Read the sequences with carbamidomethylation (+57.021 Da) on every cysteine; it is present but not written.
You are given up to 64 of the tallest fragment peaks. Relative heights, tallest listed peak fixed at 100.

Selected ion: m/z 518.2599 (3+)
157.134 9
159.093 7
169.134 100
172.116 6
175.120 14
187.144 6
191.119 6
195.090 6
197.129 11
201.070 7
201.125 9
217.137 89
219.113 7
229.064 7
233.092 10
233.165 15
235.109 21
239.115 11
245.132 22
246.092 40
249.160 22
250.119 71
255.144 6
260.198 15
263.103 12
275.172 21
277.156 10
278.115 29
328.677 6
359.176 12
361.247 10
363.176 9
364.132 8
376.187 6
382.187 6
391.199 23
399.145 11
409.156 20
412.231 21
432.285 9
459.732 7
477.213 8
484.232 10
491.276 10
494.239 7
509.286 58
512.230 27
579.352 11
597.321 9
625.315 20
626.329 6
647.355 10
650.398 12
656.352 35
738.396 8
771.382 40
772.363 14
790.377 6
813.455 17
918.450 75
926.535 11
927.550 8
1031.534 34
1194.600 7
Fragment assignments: 201.125: y(2)-NH3, 217.137: a(2), 245.132: b(2), 255.144: y(5)(2+), 275.172: y(3), 328.677: y(6)(2+), 359.176: b(3), 363.176: internal-PHGA, 376.187: internal-LFD, 382.187: internal-FPH, 391.199: internal-NYL, 409.156: internal-MNY, 412.231: y(4), 459.732: y(8)(2+), 509.286: y(5), 656.352: y(6), 771.382: y(7), 918.450: y(8), 1031.534: y(9), 1194.600: y(10)
Suggested sequence: IMNYLFDFPHGAK [firm, 99%]
Mods: none
Precursor mass error: +2.2 ppm
Bonds covered: 9 of 12
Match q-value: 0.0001
Precursor neutral mass: 1551.758 Da

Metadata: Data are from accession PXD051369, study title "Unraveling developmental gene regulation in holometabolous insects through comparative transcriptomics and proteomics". Source organism: Bombyx mori. Experimental condition: material: whole animal; time: pupa, day 3 post-pupation; stage: pupa. Proteolysis was carried out with trypsin. Mass spectrometer Orbitrap Exploris 480, fragmentation HCD.